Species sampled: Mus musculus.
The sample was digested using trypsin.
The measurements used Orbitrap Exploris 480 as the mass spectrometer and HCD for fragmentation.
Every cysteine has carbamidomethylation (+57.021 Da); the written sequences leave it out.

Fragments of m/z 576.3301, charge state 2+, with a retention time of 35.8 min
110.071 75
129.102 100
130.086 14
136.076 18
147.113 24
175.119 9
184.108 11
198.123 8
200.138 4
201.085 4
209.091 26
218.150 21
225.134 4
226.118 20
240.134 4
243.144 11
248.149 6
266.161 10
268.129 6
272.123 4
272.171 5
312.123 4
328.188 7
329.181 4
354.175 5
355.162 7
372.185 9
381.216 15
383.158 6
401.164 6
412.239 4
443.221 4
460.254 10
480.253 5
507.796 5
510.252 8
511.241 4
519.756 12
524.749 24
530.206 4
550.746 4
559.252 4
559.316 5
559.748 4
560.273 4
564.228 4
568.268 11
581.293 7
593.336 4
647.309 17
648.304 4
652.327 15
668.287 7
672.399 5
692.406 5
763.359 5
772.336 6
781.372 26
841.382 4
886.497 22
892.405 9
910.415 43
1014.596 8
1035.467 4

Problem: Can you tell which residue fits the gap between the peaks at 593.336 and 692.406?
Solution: For a gap of 99.070, the match is valine (V), with residue mass 99.068.

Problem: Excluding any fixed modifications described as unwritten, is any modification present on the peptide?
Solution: No modification to report.

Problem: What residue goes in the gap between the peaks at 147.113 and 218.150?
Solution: The two peaks differ by 71.037; this matches alanine (A), residue mass 71.037.

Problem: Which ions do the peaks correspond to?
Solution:
147.113: y1
218.150: y2
460.254: y4
559.316: y5
672.399: y6
886.497: y8
1014.596: y9
507.796: y9^2
266.161: b2
480.253: b4
593.336: b5
692.406: b6
129.102: y1-H2O
130.086: y1-NH3
200.138: y2-H2O
329.181: y3-NH3
443.221: y4-NH3
328.188: y6-NH3^2
248.149: b2-H2O
110.071: Imm-H

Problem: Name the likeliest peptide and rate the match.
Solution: HKDVIVNQAK - very strong, 99%
Likely interfering peptide: NKEEAAEYAK (2+), giving b2 243.144, b3 372.185, y4 510.252, y5 581.293, y6 652.327, y7 781.372, y8 910.415